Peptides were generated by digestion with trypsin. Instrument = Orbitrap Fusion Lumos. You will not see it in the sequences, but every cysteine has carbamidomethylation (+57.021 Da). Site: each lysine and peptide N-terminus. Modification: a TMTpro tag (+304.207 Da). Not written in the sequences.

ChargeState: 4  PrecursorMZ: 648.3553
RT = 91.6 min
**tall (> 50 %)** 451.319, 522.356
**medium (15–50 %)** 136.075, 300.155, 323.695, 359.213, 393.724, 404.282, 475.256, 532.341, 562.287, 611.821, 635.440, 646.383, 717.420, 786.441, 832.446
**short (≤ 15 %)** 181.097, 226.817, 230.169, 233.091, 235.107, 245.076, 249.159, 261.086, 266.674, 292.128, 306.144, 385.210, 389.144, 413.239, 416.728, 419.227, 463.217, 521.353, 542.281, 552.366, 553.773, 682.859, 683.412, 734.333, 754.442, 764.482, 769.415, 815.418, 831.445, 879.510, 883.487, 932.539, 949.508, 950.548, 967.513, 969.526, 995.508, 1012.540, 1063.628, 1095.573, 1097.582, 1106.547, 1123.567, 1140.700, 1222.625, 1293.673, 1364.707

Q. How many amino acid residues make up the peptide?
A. 18 residues.

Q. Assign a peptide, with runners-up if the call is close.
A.
1. VQNAS[Formyl]YQVAAYLADEIAK	0.90

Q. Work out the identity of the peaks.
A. Imm-Y 136.075, internal AY 235.107, internal DE 245.076, internal YQ 292.128, internal LAD 300.155, internal AAY 306.144, b1 404.282, internal AAYL 419.227, y1 451.319, internal YLAD 463.217, y2 522.356, b2 532.341, y3 635.440, b3 646.383, b4 717.420, y4 764.482, b5-NH3 815.418, b5 832.446, y5 879.510, y6-H2O 932.539, y6 950.548, a6 967.513, b6 995.508, y7 1063.628, a7 1095.573, b7-NH3 1106.547, b7 1123.567, b9 1293.673, b10 1364.707

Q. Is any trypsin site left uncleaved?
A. No site was missed.

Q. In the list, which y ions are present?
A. y1, y2, y3, y4, y5, y6 and y7.

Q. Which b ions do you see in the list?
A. b1, b2, b3, b4, b5, b6, b7, b9 and b10.

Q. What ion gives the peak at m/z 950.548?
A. Assignment for m/z 950.548: y6, i.e. the last 6 residues (ADEIAK), charge 1+.